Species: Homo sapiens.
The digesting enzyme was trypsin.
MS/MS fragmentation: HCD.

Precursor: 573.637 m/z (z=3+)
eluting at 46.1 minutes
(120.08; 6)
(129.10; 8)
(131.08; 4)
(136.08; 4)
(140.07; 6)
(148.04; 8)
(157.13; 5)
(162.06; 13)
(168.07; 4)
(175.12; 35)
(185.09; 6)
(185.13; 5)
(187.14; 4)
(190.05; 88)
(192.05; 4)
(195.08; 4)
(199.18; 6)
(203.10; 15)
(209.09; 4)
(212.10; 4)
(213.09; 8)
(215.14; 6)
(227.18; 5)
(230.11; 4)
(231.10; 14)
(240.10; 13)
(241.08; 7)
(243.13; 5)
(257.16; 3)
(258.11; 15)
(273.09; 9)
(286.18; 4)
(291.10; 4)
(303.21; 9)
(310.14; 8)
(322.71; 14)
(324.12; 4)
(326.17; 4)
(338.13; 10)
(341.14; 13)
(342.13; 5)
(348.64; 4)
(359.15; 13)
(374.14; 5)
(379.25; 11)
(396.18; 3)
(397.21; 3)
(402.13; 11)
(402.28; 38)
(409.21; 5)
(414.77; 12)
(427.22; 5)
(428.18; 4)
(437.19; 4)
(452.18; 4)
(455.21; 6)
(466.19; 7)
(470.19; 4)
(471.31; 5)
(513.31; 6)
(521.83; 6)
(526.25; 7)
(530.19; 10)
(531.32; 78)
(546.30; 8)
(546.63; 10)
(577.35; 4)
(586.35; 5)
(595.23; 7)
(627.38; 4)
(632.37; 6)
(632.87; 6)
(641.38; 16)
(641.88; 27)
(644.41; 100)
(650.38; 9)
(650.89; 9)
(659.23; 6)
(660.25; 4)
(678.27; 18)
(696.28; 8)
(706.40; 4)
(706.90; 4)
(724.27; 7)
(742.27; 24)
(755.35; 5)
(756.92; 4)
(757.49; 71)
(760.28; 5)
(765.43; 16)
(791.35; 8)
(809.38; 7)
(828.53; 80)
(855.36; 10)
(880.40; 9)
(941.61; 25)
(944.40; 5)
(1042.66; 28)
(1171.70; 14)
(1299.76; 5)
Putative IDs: {"[Acetyl]-M[Oxidation]TEQETLALLEVKR": "99%"}
Modified residues: acetylation on the N-terminus and oxidation on M1
Formula: C73H127N19O26S
Monoisotopic mass: 1717.8920 Da
Cleavages seen: 13 of 13
Protein: Transmembrane protein 79 (TMEM79, Q9BSE2)
Residues: 1-14
Organism: Homo sapiens
Peak identities: y1 175.12, y2 303.21, y3 402.28, y4 531.32, y5 644.41, y5(2+) 322.71, y6 757.49, y6(2+) 379.25, y7 828.53, y7(2+) 414.77, y8 941.61, y8(2+) 471.31, y9 1042.66, y9(2+) 521.83, y10 1171.70, y10(2+) 586.35, y11 1299.76, y11(2+) 650.38, y13(2+) 765.43, b1 190.05, b2 291.10, y2-17 286.18, y4-18 513.31, y4-18(2+) 257.16, y5-17 627.38, y10-18(2+) 577.35, y11-18(2+) 641.38, y11-17(2+) 641.88, b2-18 273.09, b3-18 402.13, b4-18 530.19, b5-18 659.23, b6-18 760.28, b8-18 944.40, a1 162.06, internal-LA-28 157.13, internal-LA 185.13, internal-TL-28 187.14, internal-LL-28 199.18, internal-TE-28 203.10, internal-TE-18 213.09, internal-TL 215.14, internal-LL 227.18, internal-EQ-28 230.11, internal-TE 231.10, internal-EQ-18 240.10, internal-LE 243.13, internal-EQ 258.11, internal-TEQ-18 341.14, internal-TEQ 359.15, y11(2+)+i 650.89